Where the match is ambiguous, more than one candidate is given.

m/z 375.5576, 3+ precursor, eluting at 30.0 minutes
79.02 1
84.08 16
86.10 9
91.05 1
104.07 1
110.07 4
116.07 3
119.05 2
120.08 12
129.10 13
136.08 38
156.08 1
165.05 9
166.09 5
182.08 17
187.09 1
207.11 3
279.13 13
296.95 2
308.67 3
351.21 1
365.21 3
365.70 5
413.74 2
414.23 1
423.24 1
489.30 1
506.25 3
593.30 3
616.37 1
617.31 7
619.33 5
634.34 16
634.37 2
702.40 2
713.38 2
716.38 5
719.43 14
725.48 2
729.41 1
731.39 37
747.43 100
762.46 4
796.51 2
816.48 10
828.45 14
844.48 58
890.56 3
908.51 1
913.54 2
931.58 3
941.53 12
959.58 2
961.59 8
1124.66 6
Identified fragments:
166.09 → y1 +F
634.37 → y5
762.46 → y6 +K
890.56 → y7 +K
961.59 → y8 +A
959.58 → b8
207.11 → a2
931.58 → a8
1124.66 → precursor
84.08 → Imm-K-NH3
86.10 → Imm-L/I
120.08 → Imm-F
136.08 → Imm-Y
Proposed peptide: YAKKLRQAF
Estimated confidence: near certain, 99%
Other contenders: none found
Chemical formula: C53H85N15O12 | Theoretical neutral mass: 1123.6502 Da | Precursor error: +0.7 ppm | Share of listed intensity explained: 22% | Bond coverage: 5 of 8 | Neutral mass: 1123.651 Da

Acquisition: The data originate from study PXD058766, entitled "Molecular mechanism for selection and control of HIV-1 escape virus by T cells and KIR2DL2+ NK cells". Species listed for the study: Homo sapiens and Human immunodeficiency virus 1. Conditions of this sample: strain: CD4.221-C*12:02; material: B lymphoblastoid cells; treatment: HIV-1 NL4-3 PolV472A infection; genotype: virus Pol V472A mutant; time: 3 days post infection; extract: HLA class I peptides (W6/32 immunoprecipitation); fraction: odd fraction pool. The peptides were analyzed without enzymatic digestion. Which instrument? Q Exactive HF.